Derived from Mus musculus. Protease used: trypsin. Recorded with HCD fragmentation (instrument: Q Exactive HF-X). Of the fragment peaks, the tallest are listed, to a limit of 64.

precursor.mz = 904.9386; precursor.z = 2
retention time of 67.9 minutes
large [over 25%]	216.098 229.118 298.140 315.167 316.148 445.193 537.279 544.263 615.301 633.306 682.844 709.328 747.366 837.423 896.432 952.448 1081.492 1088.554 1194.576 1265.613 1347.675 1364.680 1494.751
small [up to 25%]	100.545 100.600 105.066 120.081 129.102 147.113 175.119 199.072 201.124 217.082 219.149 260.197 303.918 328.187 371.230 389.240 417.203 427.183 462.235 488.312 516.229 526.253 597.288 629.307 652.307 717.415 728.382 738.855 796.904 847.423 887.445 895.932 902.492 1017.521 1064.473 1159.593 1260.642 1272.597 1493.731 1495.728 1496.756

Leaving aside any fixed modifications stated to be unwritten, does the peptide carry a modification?
No, none.

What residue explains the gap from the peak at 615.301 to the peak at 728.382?
Observed 113.081, residue mass 113.084, matched to leucine or isoleucine (L/I).

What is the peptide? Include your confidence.
  DTVEVALEDKGDNTFR	99%

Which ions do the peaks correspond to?
120.08 (imm(F)), 175.12 (y1), 199.07 (b2-H2O), 201.12 (int TV), 216.10 (int NT), 217.08 (b2), 229.12 (int VE), 298.14 (b3-H2O), 316.15 (b3), 328.19 (int VEV), 427.18 (b4-H2O), 445.19 (b4), 526.25 (b5-H2O), 537.28 (y4), 544.26 (b5), 597.29 (b6-H2O), 615.30 (b6), 633.31 (y11++), 652.31 (y5), 682.84 (y12++), 709.33 (y6), 728.38 (b7), 738.86 (y13-NH3++), 747.37 (y13++), 796.90 (y14++), 837.42 (y7), 847.42 (y15++), 895.93 (p-H2O++), 896.43 (p-NH3++), 952.45 (y8), 1064.47 (y9-NH3), 1081.49 (y9), 1194.58 (y10), 1265.61 (y11), 1272.60 (b12), 1364.68 (y12), 1493.73 (y13)